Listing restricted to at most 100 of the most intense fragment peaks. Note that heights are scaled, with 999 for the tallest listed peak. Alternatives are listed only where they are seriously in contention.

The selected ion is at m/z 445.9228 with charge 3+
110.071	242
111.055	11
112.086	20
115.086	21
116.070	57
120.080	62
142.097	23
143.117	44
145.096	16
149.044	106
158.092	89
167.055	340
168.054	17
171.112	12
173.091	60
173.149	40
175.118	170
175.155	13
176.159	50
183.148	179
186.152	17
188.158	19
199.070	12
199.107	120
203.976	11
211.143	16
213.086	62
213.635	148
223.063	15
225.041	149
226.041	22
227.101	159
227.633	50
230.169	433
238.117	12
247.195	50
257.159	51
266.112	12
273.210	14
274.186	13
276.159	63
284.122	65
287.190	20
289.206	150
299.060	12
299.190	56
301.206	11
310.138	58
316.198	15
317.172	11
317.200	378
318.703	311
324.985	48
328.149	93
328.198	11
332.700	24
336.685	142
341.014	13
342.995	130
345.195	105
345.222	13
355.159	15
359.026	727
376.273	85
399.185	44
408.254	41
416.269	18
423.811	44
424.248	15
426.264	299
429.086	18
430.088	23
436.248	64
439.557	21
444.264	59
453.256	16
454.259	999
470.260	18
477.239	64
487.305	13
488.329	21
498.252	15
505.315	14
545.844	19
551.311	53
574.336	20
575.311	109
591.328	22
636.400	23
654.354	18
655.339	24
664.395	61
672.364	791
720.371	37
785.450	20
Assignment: [TMT6plex]-SHPLPETAVR
Conf.: very strong, 99%
Lower-ranked matches: nothing close
Modifications: a TMT 6/10/11-plex tag on the N-terminus; Precursor mass error: -3.3 ppm; Bonds covered: 8 of 9; Measured neutral mass: 1334.747 Da
Interpreted peaks: 454.26 (b(2)), 672.36 (y(6)), 230.17 (whole tag), 317.20 (b(1)), 426.26 (a(2)), 110.07 (imm. H), 183.15 (internal-PL-28), 175.12 (y(1)), 227.10 (internal-PE), 289.21 (a(1)), 336.69 (y(6)^2), 199.11 (internal-PE-28), 575.31 (y(5)), 328.15 (internal-PET), 158.09 (y(1)-17), 436.25 (b(2)-18), 276.16 (b(3)^2), 664.40 (b(4)), 173.09 (internal-TA), 310.14 (internal-PET-18), 551.31 (b(3)), 257.16 (y(2)-17), 227.63 (b(2)^2), 143.12 (internal-AV-28), 399.19 (internal-PETA), 332.70 (b(4)^2), 655.34 (y(6)-17), 636.40 (a(4)), 785.45 (y(7)), 112.09 (imm. R-17), 654.35 (y(6)-18), 145.10 (internal-TA-28), 211.14 (internal-PL), 498.25 (internal-PETAV), 345.22 (y(3)), 274.19 (y(2)), 171.11 (internal-AV), 328.20 (y(3)-17)

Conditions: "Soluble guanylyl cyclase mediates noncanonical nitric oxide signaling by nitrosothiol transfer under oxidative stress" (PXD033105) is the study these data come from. The study covers Mus musculus and Rattus norvegicus. Proteins were digested with trypsin. Source instrument: Q Exactive HF.